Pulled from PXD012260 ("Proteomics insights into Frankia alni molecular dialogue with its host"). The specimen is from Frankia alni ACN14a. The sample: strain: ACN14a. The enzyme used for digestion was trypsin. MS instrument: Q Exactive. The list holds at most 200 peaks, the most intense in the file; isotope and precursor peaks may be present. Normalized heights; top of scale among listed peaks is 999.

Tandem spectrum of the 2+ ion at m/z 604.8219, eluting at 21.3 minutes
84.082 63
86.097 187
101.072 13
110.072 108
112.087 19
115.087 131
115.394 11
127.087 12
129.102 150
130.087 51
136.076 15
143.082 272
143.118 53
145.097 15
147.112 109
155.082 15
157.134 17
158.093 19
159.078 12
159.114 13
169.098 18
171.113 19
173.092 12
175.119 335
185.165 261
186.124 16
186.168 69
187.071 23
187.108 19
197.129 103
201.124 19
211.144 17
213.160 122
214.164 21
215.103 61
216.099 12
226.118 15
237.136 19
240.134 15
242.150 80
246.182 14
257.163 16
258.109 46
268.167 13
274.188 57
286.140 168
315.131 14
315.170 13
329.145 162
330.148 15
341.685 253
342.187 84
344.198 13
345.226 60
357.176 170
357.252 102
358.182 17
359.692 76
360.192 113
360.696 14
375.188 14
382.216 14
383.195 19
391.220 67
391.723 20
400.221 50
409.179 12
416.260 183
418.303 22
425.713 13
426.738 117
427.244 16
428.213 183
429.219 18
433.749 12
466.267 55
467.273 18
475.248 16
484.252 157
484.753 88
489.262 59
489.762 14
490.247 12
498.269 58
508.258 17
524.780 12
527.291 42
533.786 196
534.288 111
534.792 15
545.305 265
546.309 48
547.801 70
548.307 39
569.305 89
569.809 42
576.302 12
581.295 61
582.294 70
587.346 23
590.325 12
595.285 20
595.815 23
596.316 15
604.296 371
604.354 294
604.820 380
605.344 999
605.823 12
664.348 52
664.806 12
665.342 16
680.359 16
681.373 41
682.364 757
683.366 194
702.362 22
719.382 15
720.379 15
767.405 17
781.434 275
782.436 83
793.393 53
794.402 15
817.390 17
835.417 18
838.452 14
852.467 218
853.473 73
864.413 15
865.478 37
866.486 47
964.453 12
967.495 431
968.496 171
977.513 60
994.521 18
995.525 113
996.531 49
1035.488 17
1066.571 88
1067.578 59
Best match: AAVDAVHEAAVR
Reliability: 99%
PTMs: none; Molecular formula: C51H85N17O17; Precursor error: -1.4 ppm; From protein: Glyoxalase family protein (FRAAL1293, Q0RR68); Protein positions: 76-87; Species: Frankia alni; Measured neutral mass: 1207.629 Da
Fragment ions: 110.072 is immonium H | 112.087 is immonium R-NH3 | 115.087 is a_2 | 143.082 is b_2 | 143.118 is int AV-CO | 158.093 is y_1-NH3 | 159.078 is int DA-CO | 171.113 is int AV | 175.119 is y_1 | 187.071 is int DA | 187.108 is int VD-CO | 215.103 is int VD | 237.136 is int VH | 242.150 is b_3 | 257.163 is y_2-NH3 | 274.188 is y_2 | 286.140 is int AVD | 341.685 is y_6^2 | 342.187 is y_6^2 13C | 345.226 is y_3 | 357.176 is b_4 | 358.182 is b_4 13C | 382.216 is y_7-H2O^2 | 391.220 is y_7^2 | 391.723 is y_7^2 13C | 400.221 is a_5 | 416.260 is y_4 | 426.738 is y_8^2 | 427.244 is y_8^2 13C | 428.213 is b_5 | 429.219 is b_5 13C | 475.248 is y_9-H2O^2 | 484.252 is y_9^2 | 484.753 is y_9^2 13C | 524.780 is y_10-H2O^2 | 533.786 is y_10^2 | 534.288 is y_10^2 13C | 534.792 is y_10^2 13C2 | 545.305 is y_5 | 546.309 is y_5 13C | 569.305 is y_11^2 | 569.809 is y_11^2 13C | 595.815 is prec-H2O^2 | 596.316 is prec-H2O^2 13C | 604.820 is prec^2 | 664.348 is b_7 | 665.342 is y_6-NH3 | 682.364 is y_6 | 683.366 is y_6 13C | 781.434 is y_7 | 782.436 is y_7 13C | 793.393 is b_8 | 794.402 is b_8 13C | 852.467 is y_8 | 853.473 is y_8 13C | 864.413 is b_9 | 967.495 is y_9 | 968.496 is y_9 13C | 1066.571 is y_10 | 1067.578 is y_10 13C